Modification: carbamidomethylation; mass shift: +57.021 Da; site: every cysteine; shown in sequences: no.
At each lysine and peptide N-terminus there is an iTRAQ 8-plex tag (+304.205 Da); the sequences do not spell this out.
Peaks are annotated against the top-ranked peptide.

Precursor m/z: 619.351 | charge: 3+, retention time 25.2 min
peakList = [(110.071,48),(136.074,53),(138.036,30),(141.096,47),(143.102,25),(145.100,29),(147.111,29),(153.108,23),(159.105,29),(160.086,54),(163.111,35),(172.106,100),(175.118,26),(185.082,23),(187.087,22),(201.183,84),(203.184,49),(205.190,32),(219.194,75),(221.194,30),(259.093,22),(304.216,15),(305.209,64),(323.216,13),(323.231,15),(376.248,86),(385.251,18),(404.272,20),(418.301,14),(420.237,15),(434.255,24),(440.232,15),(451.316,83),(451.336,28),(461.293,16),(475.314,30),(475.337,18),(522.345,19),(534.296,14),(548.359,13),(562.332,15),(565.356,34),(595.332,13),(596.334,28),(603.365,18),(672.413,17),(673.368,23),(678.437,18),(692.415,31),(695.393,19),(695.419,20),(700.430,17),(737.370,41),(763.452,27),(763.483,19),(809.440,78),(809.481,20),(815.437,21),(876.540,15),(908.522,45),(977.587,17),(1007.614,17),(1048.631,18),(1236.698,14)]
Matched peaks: y1 175.118; y3 385.251; y6 692.415; y7 763.452; y8 876.540; y9 977.587; y10 1048.631; b1 376.248; b2 475.314; b4 737.370; immonium H 110.071; intact tag 305.209
Candidate sequences:
1. AVM[Oxidation]DAATIAGLHPLR | 0.99
Modified residues: oxidation on M3 | Chemical formula: C74[13C]7H138N23[15N]O23S | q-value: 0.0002 | From protein: Uncharacterized protein (Ahy_A07g037359, A0A445CIH8) | Taxon: Arachis hypogaea

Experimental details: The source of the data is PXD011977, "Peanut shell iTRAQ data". Sample: Arachis hypogaea. Sample conditions: run type: fraction series; material: shell; extract: high-pH reversed-phase peptide fraction; itraq channels: mixed treatment conditions. Proteins were digested with trypsin. MS used: TripleTOF 5600.